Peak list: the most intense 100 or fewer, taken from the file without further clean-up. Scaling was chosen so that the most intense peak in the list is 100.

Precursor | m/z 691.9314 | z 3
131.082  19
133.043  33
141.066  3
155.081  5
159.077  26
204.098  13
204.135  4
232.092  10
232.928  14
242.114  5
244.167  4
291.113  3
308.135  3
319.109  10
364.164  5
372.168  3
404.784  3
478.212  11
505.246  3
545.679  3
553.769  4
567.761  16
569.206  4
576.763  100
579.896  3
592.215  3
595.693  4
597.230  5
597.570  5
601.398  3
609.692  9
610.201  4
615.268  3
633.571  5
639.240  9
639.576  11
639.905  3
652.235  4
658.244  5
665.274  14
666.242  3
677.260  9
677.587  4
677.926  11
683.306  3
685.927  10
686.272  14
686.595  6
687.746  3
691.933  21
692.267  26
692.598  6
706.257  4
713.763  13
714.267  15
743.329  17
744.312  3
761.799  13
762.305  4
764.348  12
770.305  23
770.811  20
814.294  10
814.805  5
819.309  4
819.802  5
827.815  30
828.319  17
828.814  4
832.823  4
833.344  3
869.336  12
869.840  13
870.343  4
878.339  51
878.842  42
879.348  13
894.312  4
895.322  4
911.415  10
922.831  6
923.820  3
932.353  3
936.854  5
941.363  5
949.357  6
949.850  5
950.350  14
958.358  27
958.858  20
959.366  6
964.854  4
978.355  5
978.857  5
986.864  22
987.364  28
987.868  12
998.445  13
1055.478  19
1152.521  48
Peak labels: 131.082 = a2; 133.043 = imm. C(cam); 141.066 = b2-H2O; 159.077 = b2; 204.135 = y2; 291.113 = a3; 308.135 = y5 2+; 319.109 = b3; 364.164 = y3; 372.168 = y7 2+; 478.212 = y4; 592.215 = y10 2+; 615.268 = y5; 639.240 = y16 3+; 639.576 = y16 3+ 13C; 639.905 = y16 3+ 13C2; 658.244 = y17 3+; 685.927 = p-H2O 3+; 691.933 = p 3+; 692.267 = p 3+ 13C; 692.598 = p 3+ 13C2; 713.763 = y12 2+; 714.267 = y12 2+ 13C; 743.329 = y7; 744.312 = b7-H2O; 761.799 = y13-NH3 2+; 762.305 = y13-NH3 2+ 13C; 770.305 = y13 2+; 770.811 = y13 2+ 13C; 819.309 = y14-NH3 2+; 827.815 = y14 2+; 828.319 = y14 2+ 13C; 828.814 = y14 2+ 13C2; 869.336 = y15-H2O 2+; 869.840 = y15-H2O 2+ 13C; 870.343 = y15-H2O 2+ 13C2; 878.339 = y15 2+; 878.842 = y15 2+ 13C; 879.348 = y15 2+ 13C2; 949.357 = y16-H2O 2+; 949.850 = y16-H2O 2+ 13C; 958.358 = y16 2+; 958.858 = y16 2+ 13C; 959.366 = y16 2+ 13C2; 978.355 = y17-NH3 2+; 978.857 = y17-NH3 2+ 13C; 986.864 = y17 2+; 987.364 = y17 2+ 13C; 987.868 = y17 2+ 13C2
Peptide candidates: {"TGC[Carbamidomethyl]TDINEC[Carbamidomethyl]EIGAHNC[Carbamidomethyl]GK and a calcium ion in place of two protons (+37.947 Da), position not fixed by the fragments": "90%"}
Organism: Homo sapiens

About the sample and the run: Species sampled: Homo sapiens. Purified proteins reduced (TCEP/urea), alkylated with iodoacetamide, trypsin digested, ZipTip C18 desalted; nano-LC on EasySpray PepMap C18, 30 min gradient, Q Exactive positive mode, top-10 HCD DDA. Conditions of this sample: strain: HEK293T; material: recombinant protein purified from conditioned medium; genotype: POGLUT2 and POGLUT3 double knockout; protein: FBN1 N-terminal fragment. enzyme=trypsin. Fragment spectra were generated by HCD and measured on Q Exactive.